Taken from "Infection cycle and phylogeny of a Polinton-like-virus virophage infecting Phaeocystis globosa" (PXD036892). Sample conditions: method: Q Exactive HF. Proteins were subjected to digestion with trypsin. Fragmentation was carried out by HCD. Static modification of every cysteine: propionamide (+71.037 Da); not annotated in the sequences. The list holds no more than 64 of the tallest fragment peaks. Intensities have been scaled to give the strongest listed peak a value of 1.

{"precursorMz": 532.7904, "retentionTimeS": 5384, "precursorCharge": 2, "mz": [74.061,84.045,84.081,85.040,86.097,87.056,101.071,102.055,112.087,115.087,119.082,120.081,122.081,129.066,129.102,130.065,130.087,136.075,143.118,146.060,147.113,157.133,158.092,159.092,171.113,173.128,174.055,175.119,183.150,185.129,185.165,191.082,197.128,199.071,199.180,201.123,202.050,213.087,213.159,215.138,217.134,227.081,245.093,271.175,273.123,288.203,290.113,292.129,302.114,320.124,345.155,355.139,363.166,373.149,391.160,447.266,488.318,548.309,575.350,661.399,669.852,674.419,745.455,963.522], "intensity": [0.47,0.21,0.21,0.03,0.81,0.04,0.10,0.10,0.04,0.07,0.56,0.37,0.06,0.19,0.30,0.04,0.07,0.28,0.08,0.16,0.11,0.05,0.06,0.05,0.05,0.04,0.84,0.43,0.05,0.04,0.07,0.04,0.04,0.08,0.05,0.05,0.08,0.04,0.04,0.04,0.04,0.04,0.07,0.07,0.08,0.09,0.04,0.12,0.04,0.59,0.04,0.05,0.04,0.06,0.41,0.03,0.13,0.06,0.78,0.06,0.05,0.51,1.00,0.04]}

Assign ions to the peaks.
175.119,y1 +R
288.203,y2 +L
488.318,y4 +SI
575.350,y5 +S
674.419,y6 +V
745.455,y7 +A
963.522,y8 +W[+31.9898]
320.124,b2 +TW[+31.9898]
391.160,b3 +A
158.092,y1-NH3
271.175,y2-NH3
302.114,b2-H2O
373.149,b3-H2O
74.061,a1
292.129,a2
363.166,a3
143.118,internal AV-CO
171.113,internal AV
173.128,internal SI-CO
201.123,internal SI
290.113,internal W[+31.9898]A
86.097,L/I immonium
112.087,R-NH3 immonium
159.092,W immonium

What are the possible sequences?
TW[+31.9898]AVSSILR
Estimated probability: 0.90

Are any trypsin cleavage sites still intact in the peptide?
No.